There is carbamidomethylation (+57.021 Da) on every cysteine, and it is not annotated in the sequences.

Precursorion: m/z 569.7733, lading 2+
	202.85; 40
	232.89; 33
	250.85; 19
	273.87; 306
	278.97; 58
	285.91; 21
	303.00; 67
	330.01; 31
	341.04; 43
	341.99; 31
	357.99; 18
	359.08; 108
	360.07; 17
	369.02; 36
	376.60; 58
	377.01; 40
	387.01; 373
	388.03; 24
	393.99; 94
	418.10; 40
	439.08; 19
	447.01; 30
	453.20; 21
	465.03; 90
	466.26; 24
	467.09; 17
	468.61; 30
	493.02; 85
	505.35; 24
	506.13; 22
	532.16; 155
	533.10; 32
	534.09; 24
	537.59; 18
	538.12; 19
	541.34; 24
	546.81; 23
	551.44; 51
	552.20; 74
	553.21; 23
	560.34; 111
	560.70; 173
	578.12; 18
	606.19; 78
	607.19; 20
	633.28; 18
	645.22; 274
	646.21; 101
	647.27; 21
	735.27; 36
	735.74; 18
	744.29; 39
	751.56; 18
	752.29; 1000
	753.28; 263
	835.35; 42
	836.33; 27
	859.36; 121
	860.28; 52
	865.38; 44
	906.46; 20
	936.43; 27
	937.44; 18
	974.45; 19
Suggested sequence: SDALPESYTR
Assignment confidence: high
Alternatives: none
Modifications: none
Calculated mass: 1137.5302 Da
Precursor error: +1.6 ppm
Matched intensity: 52%
Precursor neutral mass: 1137.532 Da
Stretches of unproven order: S1-D2, P5-S7, Y8-R10
Fragment matches:
752.29	y6
387.01	b4
273.87	b3
753.28	y6 isotope
560.70	prec-H2O++
359.08	a4
376.60	y6++
865.38	y7
202.85	b2
369.02	b4-H2O
735.27	y6-NH3
468.61	y8++
388.03	b4 isotope
439.08	y3

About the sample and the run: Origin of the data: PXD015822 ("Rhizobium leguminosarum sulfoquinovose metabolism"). The biological material was derived from Rhizobium cf. leguminosarum. Whole-cell lysates in SDS buffer, acetone precipitation, urea/thiourea resuspension, TCEP reduction, chloroacetamide alkylation, overnight trypsin digestion, C18 StageTip cleanup; label-free DDA on LTQ Orbitrap Elite. Recorded for this sample: material: whole cell lysate; treatment: sulfoquinovose. The enzyme used for digestion was trypsin. The mass spectrometer used was LTQ Orbitrap Elite, with CID as the fragmentation method. The fragment scans are low resolution (about ±0.5 m/z).